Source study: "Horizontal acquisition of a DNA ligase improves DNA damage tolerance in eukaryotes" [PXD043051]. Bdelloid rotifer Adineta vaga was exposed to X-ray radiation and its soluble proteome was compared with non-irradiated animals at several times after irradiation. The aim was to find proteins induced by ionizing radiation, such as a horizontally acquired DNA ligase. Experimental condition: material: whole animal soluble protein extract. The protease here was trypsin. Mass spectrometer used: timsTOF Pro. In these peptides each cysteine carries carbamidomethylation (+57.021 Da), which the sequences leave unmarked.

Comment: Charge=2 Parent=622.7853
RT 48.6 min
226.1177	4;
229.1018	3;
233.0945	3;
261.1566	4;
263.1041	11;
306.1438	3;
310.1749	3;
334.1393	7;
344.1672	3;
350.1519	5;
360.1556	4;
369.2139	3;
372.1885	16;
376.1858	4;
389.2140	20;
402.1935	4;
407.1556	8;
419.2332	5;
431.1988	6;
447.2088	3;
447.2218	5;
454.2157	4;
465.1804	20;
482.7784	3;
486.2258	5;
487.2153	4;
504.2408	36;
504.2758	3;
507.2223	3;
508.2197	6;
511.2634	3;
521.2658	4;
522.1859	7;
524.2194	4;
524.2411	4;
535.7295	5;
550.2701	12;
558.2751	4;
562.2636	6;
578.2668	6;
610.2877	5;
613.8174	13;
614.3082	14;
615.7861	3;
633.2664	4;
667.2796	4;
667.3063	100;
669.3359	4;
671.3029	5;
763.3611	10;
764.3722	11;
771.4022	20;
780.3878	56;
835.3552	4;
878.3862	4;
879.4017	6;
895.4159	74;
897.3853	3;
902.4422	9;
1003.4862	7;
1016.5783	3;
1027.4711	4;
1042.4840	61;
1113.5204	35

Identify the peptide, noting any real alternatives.
1. MAFDIYDQNK	99%

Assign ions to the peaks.
y2 = 261.1566 | int. FD = 263.1041 | int. AFD = 334.1393 | b3 = 350.1519 | y3-NH3 = 372.1885 | int. FDI = 376.1858 | y3 = 389.2140 | int. YDQ = 407.1556 | int. AFDI = 447.2218 | b4 = 465.1804 | y4-H2O = 486.2258 | y4-NH3 = 487.2153 | y4 = 504.2408 | a5 = 550.2701 | b5 = 578.2668 | y5 = 667.3063 | y6-NH3 = 763.3611 | y6 = 780.3878 | y7-NH3 = 878.3862 | y7 = 895.4159 | y8 = 1042.4840 | y9 = 1113.5204

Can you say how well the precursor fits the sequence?
The calculated m/z equals 622.7844; accordingly, the error equals +1.4 ppm.